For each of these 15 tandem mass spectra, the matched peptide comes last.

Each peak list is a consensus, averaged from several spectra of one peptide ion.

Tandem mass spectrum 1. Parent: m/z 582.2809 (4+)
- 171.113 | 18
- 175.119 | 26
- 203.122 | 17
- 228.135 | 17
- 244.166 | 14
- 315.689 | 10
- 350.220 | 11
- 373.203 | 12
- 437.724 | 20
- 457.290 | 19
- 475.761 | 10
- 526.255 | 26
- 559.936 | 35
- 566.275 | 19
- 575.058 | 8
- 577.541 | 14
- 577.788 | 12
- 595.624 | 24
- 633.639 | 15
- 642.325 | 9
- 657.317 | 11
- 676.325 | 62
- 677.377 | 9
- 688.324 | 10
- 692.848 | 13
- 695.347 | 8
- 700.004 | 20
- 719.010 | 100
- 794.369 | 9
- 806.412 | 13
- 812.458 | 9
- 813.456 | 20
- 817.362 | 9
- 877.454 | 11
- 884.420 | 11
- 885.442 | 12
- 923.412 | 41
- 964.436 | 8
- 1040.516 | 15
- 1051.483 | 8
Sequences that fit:
#1 GLGAGAN(deam)PEVGRN(deam)AADEDRDALR, probability 90%
Molecular formula: C93H152N32O38
Bonds covered: 8 of 22
Peak identities: y1+ (175.119) | y5++ (315.689) | y6++ (373.203) | y7++ (437.724) | y10++ (566.275) | y16+++ (595.624) | b2+ (171.113) | b3+ (228.135) | y16-NH3++ (884.420)

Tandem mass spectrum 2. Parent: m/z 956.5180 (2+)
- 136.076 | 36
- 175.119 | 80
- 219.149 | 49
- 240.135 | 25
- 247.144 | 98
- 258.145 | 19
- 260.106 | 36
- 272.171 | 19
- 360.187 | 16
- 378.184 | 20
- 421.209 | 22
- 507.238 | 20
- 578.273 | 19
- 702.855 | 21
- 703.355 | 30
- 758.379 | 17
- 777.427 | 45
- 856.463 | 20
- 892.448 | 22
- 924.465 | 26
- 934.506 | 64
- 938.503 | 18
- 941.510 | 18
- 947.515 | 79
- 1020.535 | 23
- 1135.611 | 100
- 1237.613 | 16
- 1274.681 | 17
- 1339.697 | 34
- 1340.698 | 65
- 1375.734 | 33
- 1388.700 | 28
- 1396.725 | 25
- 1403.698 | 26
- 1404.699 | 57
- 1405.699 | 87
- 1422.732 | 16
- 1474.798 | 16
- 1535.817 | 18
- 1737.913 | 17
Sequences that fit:
#1 GSLYVTRPSLQGYITTR, probability 90%
Molecular formula: C85H138N24O26
Bonds covered: 6 of 16
Peak identities: y1+ (175.119) | y10+ (1135.611) | b3+ (258.145) | b4+ (421.209) | b7+ (777.427) | b13+ (1422.732) | b14+ (1535.817) | b16+ (1737.913) | y3-NH3+ (360.187) | y8-NH3+ (934.506) | y11-NH3+ (1274.681) | y12-NH3+ (1375.734) | y13-NH3+ (1474.798) | b3-H2O+ (240.135) | b8-H2O+ (856.463) | b13-NH3+ (1405.699) | b13-NH3++ (703.355) | precursor-H2O++ (947.515) | immonium Y (136.076)

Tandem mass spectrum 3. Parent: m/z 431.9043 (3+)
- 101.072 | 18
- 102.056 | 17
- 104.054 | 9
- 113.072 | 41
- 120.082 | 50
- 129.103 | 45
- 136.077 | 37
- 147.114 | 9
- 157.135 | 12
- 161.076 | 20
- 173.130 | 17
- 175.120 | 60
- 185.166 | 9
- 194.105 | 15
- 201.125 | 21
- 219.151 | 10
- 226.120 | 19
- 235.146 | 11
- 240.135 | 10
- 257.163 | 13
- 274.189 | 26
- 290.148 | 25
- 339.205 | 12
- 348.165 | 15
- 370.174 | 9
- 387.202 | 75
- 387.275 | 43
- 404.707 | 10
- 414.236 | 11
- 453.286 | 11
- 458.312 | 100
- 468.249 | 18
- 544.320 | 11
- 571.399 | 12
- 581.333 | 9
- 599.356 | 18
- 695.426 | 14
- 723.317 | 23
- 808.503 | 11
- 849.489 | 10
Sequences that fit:
#1 GMQKDYLALVR, probability 99%
Molecular formula: C57H96N16O16S
Bonds covered: 6 of 10
Peak identities: y1+ (175.120) | y2+ (274.189) | y3+ (387.275) | y4+ (458.312) | y5+ (571.399) | y7+ (849.489) | b6+ (723.317) | y2-NH3+ (257.163) | y9-H2O++ (544.320) | a2+ (161.076) | immonium Q (101.072) | immonium M (104.054) | immonium Y (136.077)

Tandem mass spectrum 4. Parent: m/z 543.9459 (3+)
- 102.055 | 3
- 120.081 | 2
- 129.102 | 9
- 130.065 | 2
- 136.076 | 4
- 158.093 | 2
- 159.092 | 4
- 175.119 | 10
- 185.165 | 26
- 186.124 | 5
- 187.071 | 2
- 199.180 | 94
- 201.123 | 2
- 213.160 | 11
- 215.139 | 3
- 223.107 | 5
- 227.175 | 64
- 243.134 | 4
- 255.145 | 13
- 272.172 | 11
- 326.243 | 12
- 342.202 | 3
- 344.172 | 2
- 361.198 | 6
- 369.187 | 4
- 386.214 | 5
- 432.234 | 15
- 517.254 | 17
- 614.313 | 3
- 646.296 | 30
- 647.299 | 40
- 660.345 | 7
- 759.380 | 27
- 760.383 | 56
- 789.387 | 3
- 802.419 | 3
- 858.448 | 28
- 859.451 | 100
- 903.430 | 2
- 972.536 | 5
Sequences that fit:
#1 GKLGEELNEDIAWR, probability 90%
Molecular formula: C71H112N20O24
Bonds covered: 8 of 13
Peak identities: y1+ (175.119) | y2+ (361.198) | y3+ (432.234) | y5+ (660.345) | y6+ (789.387) | y7+ (903.430) | b2+ (186.124) | b6+ (614.313) | y1-NH3+ (158.093) | y2-NH3+ (344.172) | immonium E (102.055) | immonium W (159.092)

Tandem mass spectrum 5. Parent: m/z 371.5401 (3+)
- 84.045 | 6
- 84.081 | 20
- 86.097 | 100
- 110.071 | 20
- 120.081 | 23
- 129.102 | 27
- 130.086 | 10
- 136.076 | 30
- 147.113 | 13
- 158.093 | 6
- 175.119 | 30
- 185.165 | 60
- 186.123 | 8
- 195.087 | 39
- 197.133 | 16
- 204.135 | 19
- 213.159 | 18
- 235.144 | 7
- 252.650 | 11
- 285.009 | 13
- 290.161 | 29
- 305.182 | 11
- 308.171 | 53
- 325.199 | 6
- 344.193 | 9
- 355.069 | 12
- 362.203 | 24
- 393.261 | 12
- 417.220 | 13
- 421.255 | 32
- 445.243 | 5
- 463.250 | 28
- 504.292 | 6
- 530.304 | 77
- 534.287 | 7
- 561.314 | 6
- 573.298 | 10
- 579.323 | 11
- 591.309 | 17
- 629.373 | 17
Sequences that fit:
#1 HGLITGATGTGK, probability 99%
Molecular formula: C47H81N15O16
Bonds covered: 10 of 11
Peak identities: y1+ (147.113) | y2+ (204.135) | y3+ (305.182) | y4+ (362.203) | y5+ (463.250) | y6+ (534.287) | y7+ (591.309) | b2+ (195.087) | b3+ (308.171) | b4+ (421.255) | b6+ (579.323) | y1-H2O+ (129.102) | y1-NH3+ (130.086) | y2-H2O+ (186.123) | y4-H2O+ (344.193) | y5-H2O+ (445.243) | y7-H2O+ (573.298) | b5-H2O+ (504.292) | b5-H2O++ (252.650) | b6-H2O+ (561.314) | a4+ (393.261) | immonium K-NH3 (84.081) | immonium L/I (86.097) | immonium H (110.071)

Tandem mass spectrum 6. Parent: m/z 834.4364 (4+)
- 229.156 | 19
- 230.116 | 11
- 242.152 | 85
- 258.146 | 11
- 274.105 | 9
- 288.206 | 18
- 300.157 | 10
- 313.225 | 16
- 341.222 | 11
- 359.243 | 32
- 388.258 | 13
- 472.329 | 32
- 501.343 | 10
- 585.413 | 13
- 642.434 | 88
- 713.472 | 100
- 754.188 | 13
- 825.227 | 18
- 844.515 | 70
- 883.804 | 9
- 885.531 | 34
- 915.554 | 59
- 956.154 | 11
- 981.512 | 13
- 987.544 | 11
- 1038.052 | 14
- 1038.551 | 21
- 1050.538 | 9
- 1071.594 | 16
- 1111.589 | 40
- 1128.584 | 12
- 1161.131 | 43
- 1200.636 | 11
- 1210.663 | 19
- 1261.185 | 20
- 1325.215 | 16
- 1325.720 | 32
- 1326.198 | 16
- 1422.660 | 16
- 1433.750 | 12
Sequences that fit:
#1 GLAVESEGATVVFLDEFKNKEGEPMGVIIQK, probability 90%
Molecular formula: C149H240N36O48S
Bonds covered: 13 of 30
Peak identities: y3+ (388.258) | y4+ (501.343) | y8+ (885.531) | y10+ (1071.594) | y11+ (1200.636) | y17++ (981.512) | y18++ (1038.052) | y19++ (1111.589) | y21++ (1210.663) | y22++ (1261.185) | y24++ (1325.215) | y24+++ (883.804) | b3+ (242.152) | b4+ (341.222) | y2-NH3+ (258.146) | a4+ (313.225) | internal-GAT (230.116) | internal-SEG (274.105) | internal-AVE (300.157) | y18++ iso1 (1038.551) | y24++ iso1 (1325.720)

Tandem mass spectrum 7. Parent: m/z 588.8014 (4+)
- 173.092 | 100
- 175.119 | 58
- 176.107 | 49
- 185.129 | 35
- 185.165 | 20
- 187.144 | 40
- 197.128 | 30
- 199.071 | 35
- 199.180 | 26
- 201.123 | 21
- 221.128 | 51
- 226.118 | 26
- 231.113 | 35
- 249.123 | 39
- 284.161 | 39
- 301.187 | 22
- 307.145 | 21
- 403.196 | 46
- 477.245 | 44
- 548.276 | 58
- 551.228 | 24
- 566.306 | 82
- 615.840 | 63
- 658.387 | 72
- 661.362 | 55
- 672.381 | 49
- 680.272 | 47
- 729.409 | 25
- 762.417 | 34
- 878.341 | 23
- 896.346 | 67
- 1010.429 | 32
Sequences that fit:
#1 HNNQGESELIVGNLTLNMGRR, probability 90%
Molecular formula: C96H162N34O33S
Bonds covered: 7 of 20
Peak identities: y1+ (175.119) | y10++ (566.306) | y11++ (615.840) | y12++ (672.381) | b5+ (551.228) | b6+ (680.272) | b8+ (896.346) | b8-H2O+ (878.341)

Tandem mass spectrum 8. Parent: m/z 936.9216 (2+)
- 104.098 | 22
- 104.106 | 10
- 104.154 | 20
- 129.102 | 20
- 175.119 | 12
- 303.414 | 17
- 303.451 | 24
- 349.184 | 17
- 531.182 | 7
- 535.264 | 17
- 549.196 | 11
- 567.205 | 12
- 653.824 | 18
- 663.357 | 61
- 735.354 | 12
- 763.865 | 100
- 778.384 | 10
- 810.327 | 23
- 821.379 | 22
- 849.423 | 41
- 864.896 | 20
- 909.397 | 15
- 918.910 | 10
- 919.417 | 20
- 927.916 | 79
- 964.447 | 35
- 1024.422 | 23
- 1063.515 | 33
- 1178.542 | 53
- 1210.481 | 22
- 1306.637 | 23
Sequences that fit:
#1 GSSDGYKDVDADKWSSR, probability 99%
Molecular formula: C78H117N23O31
Bonds covered: 14 of 16
Peak identities: y1+ (175.119) | y3+ (349.184) | y4+ (535.264) | y5+ (663.357) | y6+ (778.384) | y7+ (849.423) | y8+ (964.447) | y9+ (1063.515) | y10+ (1178.542) | y11+ (1306.637) | y11++ (653.824) | y12++ (735.354) | y13++ (763.865) | y14++ (821.379) | y15++ (864.896) | b6+ (567.205) | b8+ (810.327) | b9+ (909.397) | b10+ (1024.422) | b12+ (1210.481) | b6-H2O+ (549.196) | precursor-H2O++ (927.916)

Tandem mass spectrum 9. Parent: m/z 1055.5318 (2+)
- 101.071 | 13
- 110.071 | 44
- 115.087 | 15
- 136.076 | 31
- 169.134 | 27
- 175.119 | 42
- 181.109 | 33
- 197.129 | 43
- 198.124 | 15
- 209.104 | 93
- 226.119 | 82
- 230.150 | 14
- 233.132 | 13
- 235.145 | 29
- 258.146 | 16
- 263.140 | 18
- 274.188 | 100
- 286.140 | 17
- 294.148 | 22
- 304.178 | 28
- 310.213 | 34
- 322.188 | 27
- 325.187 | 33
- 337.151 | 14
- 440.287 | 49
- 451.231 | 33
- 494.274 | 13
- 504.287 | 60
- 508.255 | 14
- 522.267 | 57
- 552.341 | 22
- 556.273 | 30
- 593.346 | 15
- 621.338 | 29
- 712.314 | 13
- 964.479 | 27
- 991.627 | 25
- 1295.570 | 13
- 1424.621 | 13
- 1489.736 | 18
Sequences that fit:
#1 HAIEAVPSLNNPQTFSEQK, probability 90%
Molecular formula: C92H144N26O31
Bonds covered: 6 of 18
Peak identities: y8+ (964.479) | y13+ (1489.736) | b2+ (209.104) | b3+ (322.188) | b4+ (451.231) | b5+ (522.267) | b6+ (621.338) | y2-NH3+ (258.146) | b3-H2O+ (304.178) | a2+ (181.109) | a5+ (494.274) | a6+ (593.346) | immonium Q (101.071) | immonium H (110.071)

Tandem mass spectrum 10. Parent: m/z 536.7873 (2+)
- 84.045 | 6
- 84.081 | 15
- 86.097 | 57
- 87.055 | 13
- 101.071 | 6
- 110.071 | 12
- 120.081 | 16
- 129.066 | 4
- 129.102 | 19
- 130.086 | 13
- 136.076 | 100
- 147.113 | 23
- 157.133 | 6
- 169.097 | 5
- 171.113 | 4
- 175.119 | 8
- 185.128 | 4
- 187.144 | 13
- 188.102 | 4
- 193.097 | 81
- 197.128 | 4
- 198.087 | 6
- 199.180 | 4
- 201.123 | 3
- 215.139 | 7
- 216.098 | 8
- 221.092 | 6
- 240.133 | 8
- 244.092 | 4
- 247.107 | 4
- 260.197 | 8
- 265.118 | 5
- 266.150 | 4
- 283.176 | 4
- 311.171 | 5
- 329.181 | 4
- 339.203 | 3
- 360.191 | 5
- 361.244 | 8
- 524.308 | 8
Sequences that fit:
#1 GYNTIYTIK, probability 99%
Molecular formula: C50H77N11O15
Bonds covered: 5 of 8
Peak identities: y1+ (147.113) | y2+ (260.197) | y3+ (361.244) | y4+ (524.308) | b2+ (221.092) | y1-H2O+ (129.102) | y1-NH3+ (130.086) | a2+ (193.097) | internal-TI-CO (187.144) | internal-NT-CO (188.102) | internal-TI-H2O (197.128) | internal-NT-H2O (198.087) | internal-TI (215.139) | internal-NT (216.098) | internal-YT-H2O (247.107) | internal-YT (265.118) | internal-NTI-H2O (311.171) | internal-NTI (329.181) | immonium K-NH3 (84.081) | immonium L/I (86.097) | immonium N (87.055) | immonium Y (136.076)

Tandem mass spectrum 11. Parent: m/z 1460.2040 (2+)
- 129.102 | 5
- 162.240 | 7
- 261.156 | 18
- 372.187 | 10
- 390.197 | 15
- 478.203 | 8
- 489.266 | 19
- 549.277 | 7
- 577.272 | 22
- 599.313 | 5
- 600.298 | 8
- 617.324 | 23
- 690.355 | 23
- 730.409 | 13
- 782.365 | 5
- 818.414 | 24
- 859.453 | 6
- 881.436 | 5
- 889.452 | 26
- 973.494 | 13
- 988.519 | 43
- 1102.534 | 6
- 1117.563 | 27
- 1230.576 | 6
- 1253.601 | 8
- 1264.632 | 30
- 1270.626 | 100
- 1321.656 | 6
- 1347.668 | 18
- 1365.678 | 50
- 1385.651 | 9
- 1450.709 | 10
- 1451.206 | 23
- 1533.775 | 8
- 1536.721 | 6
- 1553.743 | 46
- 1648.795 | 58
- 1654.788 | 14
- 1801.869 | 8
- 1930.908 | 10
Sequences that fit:
#1 HGGPEVLQAVEFTPADPAEN(deam)EIQVENK, probability 99%
Molecular formula: C127H195N33O46
Bonds covered: 17 of 26
Peak identities: y2+ (261.156) | y3+ (390.197) | y4+ (489.266) | y5+ (617.324) | y6+ (730.409) | y7+ (859.453) | b5+ (478.203) | b6+ (577.272) | b7+ (690.355) | b8+ (818.414) | b9+ (889.452) | b10+ (988.519) | b11+ (1117.563) | b12+ (1264.632) | b13+ (1365.678) | b15+ (1533.775) | b16+ (1648.795) | y1-H2O+ (129.102) | y3-H2O+ (372.187) | y5-H2O+ (599.313) | y5-NH3+ (600.298) | y11-H2O+ (1253.601) | y14-H2O+ (1536.721) | b13-H2O+ (1347.668) | a6+ (549.277) | precursor-H2O++ (1451.206)

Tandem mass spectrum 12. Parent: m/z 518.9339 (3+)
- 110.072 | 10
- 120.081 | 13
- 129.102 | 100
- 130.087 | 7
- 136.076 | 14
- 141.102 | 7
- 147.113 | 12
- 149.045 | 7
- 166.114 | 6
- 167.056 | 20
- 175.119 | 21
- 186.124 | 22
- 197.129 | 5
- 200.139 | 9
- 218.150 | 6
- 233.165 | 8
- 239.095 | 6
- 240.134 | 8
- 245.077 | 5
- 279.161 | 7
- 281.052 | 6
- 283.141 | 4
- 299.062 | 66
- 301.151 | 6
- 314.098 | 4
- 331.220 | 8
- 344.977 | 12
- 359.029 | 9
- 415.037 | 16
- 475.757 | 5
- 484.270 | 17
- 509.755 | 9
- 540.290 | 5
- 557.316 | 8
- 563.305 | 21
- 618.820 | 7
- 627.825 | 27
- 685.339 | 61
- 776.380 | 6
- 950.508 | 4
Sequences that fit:
#1 GKDESAPALEPERR, probability 99%
Molecular formula: C64H107N21O24
Bonds covered: 7 of 13
Peak identities: y1+ (175.119) | y2+ (331.220) | y2++ (166.114) | y4+ (557.316) | y4++ (279.161) | y8++ (484.270) | y10++ (563.305) | y11++ (627.825) | b2+ (186.124) | b3+ (301.151) | y4-NH3+ (540.290) | y8-NH3+ (950.508) | y8-NH3++ (475.757) | y11-H2O++ (618.820) | b3-H2O+ (283.141) | internal-APA (240.134)

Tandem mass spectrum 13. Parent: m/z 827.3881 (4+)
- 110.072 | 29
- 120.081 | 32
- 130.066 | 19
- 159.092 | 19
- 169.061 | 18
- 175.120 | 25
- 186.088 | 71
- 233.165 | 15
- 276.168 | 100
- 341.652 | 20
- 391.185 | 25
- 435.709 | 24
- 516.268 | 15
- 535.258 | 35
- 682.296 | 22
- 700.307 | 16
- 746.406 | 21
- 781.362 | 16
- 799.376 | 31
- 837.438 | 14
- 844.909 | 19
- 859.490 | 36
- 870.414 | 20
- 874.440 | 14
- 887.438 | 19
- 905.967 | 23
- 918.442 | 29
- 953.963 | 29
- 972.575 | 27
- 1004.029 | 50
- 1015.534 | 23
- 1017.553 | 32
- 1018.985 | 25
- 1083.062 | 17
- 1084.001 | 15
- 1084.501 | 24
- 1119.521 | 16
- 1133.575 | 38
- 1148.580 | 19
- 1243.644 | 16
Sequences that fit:
#1 HDVNFSVAQAAMEAFGDC(cam)IEVKEEIHGFR, probability 90%
Molecular formula: C144H216N40O46S2
Bonds covered: 13 of 28
Peak identities: y1+ (175.120) | y4+ (516.268) | y7+ (887.438) | y8+ (1015.534) | y10+ (1243.644) | y14++ (844.909) | y15++ (918.442) | y16++ (953.963) | y18++ (1084.001) | y19++ (1119.521) | b6+ (700.307) | b7+ (799.376) | b8+ (870.414) | b8++ (435.709) | b10++ (535.258) | b6-H2O+ (682.296) | b6-H2O++ (341.652) | b7-H2O+ (781.362) | b7-H2O++ (391.185) | immonium H (110.072) | immonium F (120.081) | y18++ iso1 (1084.501)

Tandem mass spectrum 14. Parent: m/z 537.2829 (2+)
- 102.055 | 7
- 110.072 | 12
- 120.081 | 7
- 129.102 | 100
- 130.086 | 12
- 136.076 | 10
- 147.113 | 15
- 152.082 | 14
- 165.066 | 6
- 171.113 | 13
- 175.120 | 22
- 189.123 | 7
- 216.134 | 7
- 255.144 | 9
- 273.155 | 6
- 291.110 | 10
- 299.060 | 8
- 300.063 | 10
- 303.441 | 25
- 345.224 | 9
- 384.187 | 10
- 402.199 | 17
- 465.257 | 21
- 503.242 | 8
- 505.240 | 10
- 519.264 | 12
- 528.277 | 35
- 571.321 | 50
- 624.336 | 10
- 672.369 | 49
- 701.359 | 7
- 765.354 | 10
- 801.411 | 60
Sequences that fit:
#1 GSKETPEGLR, probability 99%
Molecular formula: C44H76N14O17
Bonds covered: 6 of 9
Peak identities: y1+ (175.120) | y3+ (345.224) | y5+ (571.321) | y6+ (672.369) | y7+ (801.411) | y8++ (465.257) | b3+ (273.155) | b4+ (402.199) | b5+ (503.242) | b3-H2O+ (255.144) | b4-H2O+ (384.187) | precursor-H2O++ (528.277) | internal-GL (171.113) | internal-SK (216.134) | immonium E (102.055)

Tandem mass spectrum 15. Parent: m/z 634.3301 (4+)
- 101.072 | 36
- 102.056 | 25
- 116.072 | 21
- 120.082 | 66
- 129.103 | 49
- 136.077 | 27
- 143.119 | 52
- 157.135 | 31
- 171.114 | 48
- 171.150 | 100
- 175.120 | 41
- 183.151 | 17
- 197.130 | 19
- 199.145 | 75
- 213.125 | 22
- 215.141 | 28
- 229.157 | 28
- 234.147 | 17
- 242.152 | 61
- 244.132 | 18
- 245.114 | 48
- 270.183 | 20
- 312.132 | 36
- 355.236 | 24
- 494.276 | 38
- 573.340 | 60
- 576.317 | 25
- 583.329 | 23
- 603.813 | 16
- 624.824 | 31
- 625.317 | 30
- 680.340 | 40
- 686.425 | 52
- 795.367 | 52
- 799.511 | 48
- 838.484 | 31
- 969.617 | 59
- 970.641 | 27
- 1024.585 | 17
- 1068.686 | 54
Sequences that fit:
#1 GLALLDEELAKLSGDTLDGETAFR, probability 90%
Molecular formula: C110H180N28O40
Bonds covered: 7 of 23
Peak identities: y1+ (175.120) | y4+ (494.276) | y6+ (680.340) | y7+ (795.367) | b2+ (171.114) | b3+ (242.152) | b4+ (355.236) | a2+ (143.119) | immonium E (102.056) | immonium F (120.082)

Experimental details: Sample from Escherichia coli. The fragments were produced by HCD.